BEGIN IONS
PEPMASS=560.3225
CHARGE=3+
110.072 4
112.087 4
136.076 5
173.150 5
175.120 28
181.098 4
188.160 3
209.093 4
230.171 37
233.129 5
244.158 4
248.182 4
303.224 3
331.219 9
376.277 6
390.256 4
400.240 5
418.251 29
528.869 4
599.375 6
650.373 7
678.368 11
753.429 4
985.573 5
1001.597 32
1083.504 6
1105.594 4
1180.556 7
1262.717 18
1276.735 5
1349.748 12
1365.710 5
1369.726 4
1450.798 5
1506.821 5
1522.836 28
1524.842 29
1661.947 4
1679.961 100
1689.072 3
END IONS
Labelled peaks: 112.09 imm. R-NH3, 136.08 imm. Y, 175.12 y1, 230.17 cleaved tag, 303.22 a1, 331.22 b1, 390.26 a2, 400.24 b2-H2O, 418.25 b2, 599.38 internal PGSK[TMT6plex], 650.37 a4, 678.37 b4, 1001.60 y7, 1276.74 b8
Peptide: [TMT6plex]-TSPYPGSK[TMT6plex]VER
Match confidence: 99%
Formula: C69[13C]8H125N17[15N]2O22; Monoisotopic mass: 1677.9456 Da; Matched intensity: 39%; Bonds covered: 5 of 10; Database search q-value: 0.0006; Source protein: ADP-ribose pyrophosphatase, mitochondrial (NUDT9, Q9BW91); Organism: Homo sapiens; Observed mass: 1677.946 Da

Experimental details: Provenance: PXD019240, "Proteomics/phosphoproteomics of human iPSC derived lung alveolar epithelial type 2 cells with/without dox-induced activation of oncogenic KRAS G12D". This one is from Homo sapiens. Sample conditions: strain: iPSC line with NKX2-1 GFP and SFTPC tdTomato reporters; material: iPSC-derived alveolar epithelial type 2 cells; genotype: doxycycline-inducible KRAS G12D in AAVS1; extract: whole proteome; tmt mix: doxycycline vs vehicle. The digesting enzyme was trypsin. Mass spectrometer: Q Exactive HF-X. Where isotope peaks gave a fragment's charge, it was converted to its singly charged m/z.